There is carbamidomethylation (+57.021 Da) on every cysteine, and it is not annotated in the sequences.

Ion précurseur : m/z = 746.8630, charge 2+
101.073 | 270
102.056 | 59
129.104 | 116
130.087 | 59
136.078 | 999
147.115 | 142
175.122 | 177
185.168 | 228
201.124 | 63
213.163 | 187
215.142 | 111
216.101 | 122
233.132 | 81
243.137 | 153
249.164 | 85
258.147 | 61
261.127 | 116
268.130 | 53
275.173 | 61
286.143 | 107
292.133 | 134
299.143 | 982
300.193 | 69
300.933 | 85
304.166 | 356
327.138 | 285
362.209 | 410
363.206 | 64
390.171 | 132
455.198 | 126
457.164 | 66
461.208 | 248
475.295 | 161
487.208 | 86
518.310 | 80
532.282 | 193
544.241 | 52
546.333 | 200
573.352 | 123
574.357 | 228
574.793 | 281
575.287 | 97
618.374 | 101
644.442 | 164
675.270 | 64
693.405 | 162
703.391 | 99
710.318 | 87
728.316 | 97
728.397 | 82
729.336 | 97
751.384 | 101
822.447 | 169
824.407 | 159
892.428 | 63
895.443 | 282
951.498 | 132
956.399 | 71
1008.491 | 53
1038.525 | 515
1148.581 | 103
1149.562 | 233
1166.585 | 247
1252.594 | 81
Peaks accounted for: 147.115 is y1+ +K | 275.173 is y2+ +Q | 362.209 is y3+ +S | 475.295 is y4+ +L | 546.333 is y5+ +A | 693.405 is y6+ +F | 822.447 is y7+ +E | 951.498 is y8+ +E | 1038.525 is y9+ +S | 1166.585 is y10+ +Q | 327.138 is b2+ +YY | 455.198 is b3+ +Q | 129.104 is y1-H2O+ | 130.087 is y1-NH3+ | 258.147 is y2-NH3+ | 1148.581 is y10-H2O+ | 1149.562 is y10-NH3+ | 574.793 is y10-H2O++ | 575.287 is y10-NH3++ | 299.143 is a2+ | 201.124 is internal LS | 216.101 is internal QS | 292.133 is internal YQ | 101.073 is imm. Q | 102.056 is imm. E | 136.078 is imm. Y
Best hit: YYQSEEFALSQK (prob. 99%)
Modified residues: none
Mass error: +15.6 ppm
Bond coverage: 10 of 11
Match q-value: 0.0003
From protein: ABC transporter permease (CNY62_04610, A0A1D2LV05)
Location: 45-56
Organism: Brochothrix thermosphacta
Residues the ladder does not order: none

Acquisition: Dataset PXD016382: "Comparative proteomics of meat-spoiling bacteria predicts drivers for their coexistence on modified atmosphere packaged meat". Experimental condition: material: bacterial cells; medium: meat simulation medium; time: exponential growth phase. Digest: trypsin. Setup: Q Exactive HF-X, HCD.